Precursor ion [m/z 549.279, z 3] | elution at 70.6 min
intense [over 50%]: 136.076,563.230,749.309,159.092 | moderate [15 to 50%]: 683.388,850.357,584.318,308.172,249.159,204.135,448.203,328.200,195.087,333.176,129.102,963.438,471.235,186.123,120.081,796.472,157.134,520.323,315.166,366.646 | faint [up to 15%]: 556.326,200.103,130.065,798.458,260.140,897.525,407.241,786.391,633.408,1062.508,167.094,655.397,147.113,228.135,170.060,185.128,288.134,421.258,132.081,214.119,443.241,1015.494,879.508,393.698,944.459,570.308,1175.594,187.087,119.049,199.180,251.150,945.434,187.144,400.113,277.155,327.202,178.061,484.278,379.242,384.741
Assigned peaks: 147.113 = y1+ | 204.135 = y2+ | 333.176 = y3+ | 167.094 = y3++ | 448.203 = y4+ | 563.230 = y5+ | 749.309 = y6+ | 850.357 = y7+ | 963.438 = y8+ | 1062.508 = y9+ | 1175.594 = y10+ | 277.155 = b2+ | 471.235 = b4+ | 584.318 = b5+ | 683.388 = b6+ | 796.472 = b7+ | 897.525 = b8+ | 129.102 = y1-H2O+ | 186.123 = y2-H2O+ | 315.166 = y3-H2O+ | 366.646 = y6-NH3++ | 945.434 = y8-H2O+ | 879.508 = b8-H2O+ | 249.159 = a2+ | 443.241 = a4+ | 556.326 = a5+ | 195.087 = internal GH | 251.150 = internal HL | 260.140 = internal TW-CO | 288.134 = internal TW | 308.172 = internal LGH | 407.241 = internal GHLV | 421.258 = internal LGHL | 136.076 = imm Y | 159.092 = imm W
Match: YLGHLVLTWDDEGK, probability 99%
Modified residues: none; Chemical formula: C76H112N18O23; Theoretical neutral mass: 1644.8148 Da; Cleavages seen: 11 of 13; Observed mass: 1644.815 Da

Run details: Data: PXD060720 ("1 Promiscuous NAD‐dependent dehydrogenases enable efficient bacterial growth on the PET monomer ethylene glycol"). The sample analysed here came from Paracoccus denitrificans SD1. Sample details: material: cells. The digestion used trypsin. The spectra come from Orbitrap Exploris 480, and fragmentation was by HCD.